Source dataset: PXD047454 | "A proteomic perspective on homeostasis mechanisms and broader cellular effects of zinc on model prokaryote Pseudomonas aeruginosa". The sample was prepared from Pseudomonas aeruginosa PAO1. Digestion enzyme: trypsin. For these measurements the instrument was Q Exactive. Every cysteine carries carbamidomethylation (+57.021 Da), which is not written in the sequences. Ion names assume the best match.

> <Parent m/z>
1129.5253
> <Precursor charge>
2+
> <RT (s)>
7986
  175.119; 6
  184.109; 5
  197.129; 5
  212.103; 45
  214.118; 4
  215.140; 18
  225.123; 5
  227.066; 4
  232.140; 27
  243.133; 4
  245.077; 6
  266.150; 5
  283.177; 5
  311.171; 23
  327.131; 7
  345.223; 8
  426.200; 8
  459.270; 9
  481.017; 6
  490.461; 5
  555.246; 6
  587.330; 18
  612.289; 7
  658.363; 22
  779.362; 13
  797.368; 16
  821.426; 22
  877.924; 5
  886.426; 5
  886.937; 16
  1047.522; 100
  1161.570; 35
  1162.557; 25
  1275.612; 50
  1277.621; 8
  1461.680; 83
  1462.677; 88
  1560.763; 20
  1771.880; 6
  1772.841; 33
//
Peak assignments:
  175.119 y1
  184.109 PN-CO internal
  212.103 PN internal
  214.118 NV internal
  215.140 a2
  225.123 b2-H2O
  227.066 ED-H2O internal
  232.140 y2
  243.133 b2
  245.077 ED internal
  311.171 PNV internal
  327.131 DPN internal
  345.223 y3
  426.200 DPNV internal
  459.270 y4
  587.330 y5
  658.363 y6
  779.362 b7-H2O
  797.368 b7
  821.426 y7
  877.924 y15-NH3++
  886.426 y15++
  1047.522 y9
  1161.570 y10
  1275.612 y11
  1461.680 y12
  1462.677 y12 M+1
  1560.763 y13
  1771.880 y15
Rank 1: ELEDPNVWNNPEYAQNLGR
Confidence in the match: 0.99
Runners-up: none
Modifications: none
Formula: C98H144N28O34
Calculated mass: 2257.0400 Da
Organism: Pseudomonas aeruginosa